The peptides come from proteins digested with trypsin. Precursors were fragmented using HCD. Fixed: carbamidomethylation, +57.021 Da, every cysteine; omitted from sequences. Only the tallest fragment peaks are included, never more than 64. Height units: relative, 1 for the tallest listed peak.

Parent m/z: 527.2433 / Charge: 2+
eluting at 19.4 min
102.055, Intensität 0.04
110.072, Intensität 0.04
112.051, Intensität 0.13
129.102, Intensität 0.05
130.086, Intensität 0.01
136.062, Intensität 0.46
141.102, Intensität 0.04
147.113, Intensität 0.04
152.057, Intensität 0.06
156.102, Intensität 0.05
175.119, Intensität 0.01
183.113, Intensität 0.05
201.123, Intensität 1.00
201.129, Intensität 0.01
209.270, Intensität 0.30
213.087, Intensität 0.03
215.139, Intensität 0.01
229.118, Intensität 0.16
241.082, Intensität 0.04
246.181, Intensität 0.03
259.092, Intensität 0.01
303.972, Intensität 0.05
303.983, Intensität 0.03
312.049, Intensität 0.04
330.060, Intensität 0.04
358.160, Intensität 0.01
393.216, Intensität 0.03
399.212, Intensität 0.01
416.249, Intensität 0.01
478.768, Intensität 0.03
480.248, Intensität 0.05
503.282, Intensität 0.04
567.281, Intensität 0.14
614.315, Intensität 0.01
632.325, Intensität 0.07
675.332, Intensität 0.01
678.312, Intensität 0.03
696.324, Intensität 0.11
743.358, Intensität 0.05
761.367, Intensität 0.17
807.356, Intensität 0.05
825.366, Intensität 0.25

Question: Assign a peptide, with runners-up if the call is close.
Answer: DIEESSM[+15.9949]VK - 0.99

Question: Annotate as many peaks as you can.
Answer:
102.055: imm E
129.102: y1-18
130.086: y1-17
147.113: y1
201.123: a2
229.118: b2
241.082: int EE-18
246.181: y2
259.092: int EE
358.160: b3
393.216: y3
416.249: y4-64
480.248: y4
503.282: y5-64
567.281: y5
632.325: y6-64
678.312: y6-18
696.324: y6
761.367: y7-64
807.356: y7-18
825.366: y7

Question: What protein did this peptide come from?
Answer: Neurofilament medium polypeptide (Nefm, P08553), residues 207 to 215.